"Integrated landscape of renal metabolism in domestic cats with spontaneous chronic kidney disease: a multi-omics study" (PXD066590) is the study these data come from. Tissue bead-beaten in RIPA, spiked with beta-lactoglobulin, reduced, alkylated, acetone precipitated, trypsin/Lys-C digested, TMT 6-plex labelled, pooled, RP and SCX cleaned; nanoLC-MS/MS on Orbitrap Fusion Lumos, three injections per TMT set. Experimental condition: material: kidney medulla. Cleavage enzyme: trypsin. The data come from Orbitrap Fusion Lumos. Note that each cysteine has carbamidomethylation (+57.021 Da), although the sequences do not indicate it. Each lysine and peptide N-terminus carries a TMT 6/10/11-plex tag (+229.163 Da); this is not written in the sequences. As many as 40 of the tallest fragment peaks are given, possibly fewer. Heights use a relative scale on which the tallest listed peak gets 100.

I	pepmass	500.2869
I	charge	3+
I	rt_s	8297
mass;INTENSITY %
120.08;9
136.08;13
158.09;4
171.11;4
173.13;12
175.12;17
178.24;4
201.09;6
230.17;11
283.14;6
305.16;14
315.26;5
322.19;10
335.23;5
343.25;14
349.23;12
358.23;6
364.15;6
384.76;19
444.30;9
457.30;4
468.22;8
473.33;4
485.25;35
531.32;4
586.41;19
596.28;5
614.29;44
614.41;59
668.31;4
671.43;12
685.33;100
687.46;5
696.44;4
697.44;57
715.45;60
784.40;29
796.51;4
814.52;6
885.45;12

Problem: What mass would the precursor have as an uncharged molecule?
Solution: With 1.00728 as the proton mass, (m/z − 1.00728) × 3 = 1497.839 Da.

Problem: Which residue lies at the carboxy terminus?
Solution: R = arginine.

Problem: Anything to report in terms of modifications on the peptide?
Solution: No, nothing to report.

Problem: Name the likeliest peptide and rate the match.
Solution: LTGLTVAEYFR (near certain, 99%)

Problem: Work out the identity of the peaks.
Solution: 685.33 (y5) | 715.45 (b5) | 614.41 (b4) | 697.44 (b5-18) | 614.29 (y4) | 485.25 (y3) | 784.40 (y6) | 586.41 (a4) | 175.12 (y1) | 343.25 (b1) | 305.16 (y2-17) | 136.08 (imm(Y)) | 885.45 (y7) | 230.17 (tag ion) | 322.19 (y2) | 120.08 (imm(F)) | 444.30 (b2) | 468.22 (y3-17) | 364.15 (internal AEY) | 201.09 (internal AE) | 814.52 (b6) | 687.46 (a5) | 315.26 (a1) | 596.28 (y4-18) | 171.11 (internal GL) | 473.33 (a3) | 796.51 (b6-18) | 158.09 (y1-17) | 668.31 (y5-17)

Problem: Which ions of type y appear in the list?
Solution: y1, y2, y3, y4, y5, y6 and y7.

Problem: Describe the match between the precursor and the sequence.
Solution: That is an error of -0.4 ppm, since the calculated m/z is 500.2871.